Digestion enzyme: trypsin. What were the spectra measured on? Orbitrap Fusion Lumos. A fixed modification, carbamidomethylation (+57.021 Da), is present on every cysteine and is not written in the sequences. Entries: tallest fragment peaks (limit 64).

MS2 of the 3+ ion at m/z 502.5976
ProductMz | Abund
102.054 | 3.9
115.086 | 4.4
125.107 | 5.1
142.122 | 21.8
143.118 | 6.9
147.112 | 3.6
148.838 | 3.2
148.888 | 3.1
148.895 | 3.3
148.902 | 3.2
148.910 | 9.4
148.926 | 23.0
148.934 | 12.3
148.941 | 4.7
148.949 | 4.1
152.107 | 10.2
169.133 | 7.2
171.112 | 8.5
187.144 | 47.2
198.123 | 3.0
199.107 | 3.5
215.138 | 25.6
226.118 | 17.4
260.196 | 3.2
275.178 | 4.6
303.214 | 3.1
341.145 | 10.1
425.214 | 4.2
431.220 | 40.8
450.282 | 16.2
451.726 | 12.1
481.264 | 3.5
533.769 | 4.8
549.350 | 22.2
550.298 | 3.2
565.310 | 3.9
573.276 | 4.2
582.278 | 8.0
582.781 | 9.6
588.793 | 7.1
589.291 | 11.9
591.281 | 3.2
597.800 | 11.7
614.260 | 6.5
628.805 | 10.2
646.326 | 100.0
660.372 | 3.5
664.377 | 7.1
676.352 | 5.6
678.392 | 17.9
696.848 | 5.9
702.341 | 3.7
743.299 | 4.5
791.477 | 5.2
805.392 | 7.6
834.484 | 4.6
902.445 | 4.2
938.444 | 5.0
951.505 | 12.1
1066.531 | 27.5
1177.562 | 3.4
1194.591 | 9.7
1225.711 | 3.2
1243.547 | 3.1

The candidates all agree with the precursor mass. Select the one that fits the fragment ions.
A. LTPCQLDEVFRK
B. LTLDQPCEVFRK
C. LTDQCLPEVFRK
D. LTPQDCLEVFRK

Final answer: D, LTPQDCLEVFRK. Looking at matched b and y ions, we get 11 for A, 9 for B, 9 for C and 15 for D.

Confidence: confident, 99%
Annotation: 646.326: y10^2, 187.144: a2, 431.220: y10^3, 1066.531: y8, 215.138: b2, 549.350: y4, 678.392: y5, 226.118: int(PQ), 450.282: y3, 951.505: y7, 589.291: y9-17^2, 597.800: y9^2, 341.145: int(PQD), 1194.591: y9, 171.112: int(TP-28), 588.793: y9-18^2, 614.260: int(PQDCL), 696.848: y11^2, 791.477: y6, 533.769: y8^2, 275.178: y4^2, 743.299: int(PQDCLE), 102.054: E immonium, 147.112: y1, 199.107: int(TP), 1177.562: y9-17, 303.214: y2, 198.123: int(PQ-28)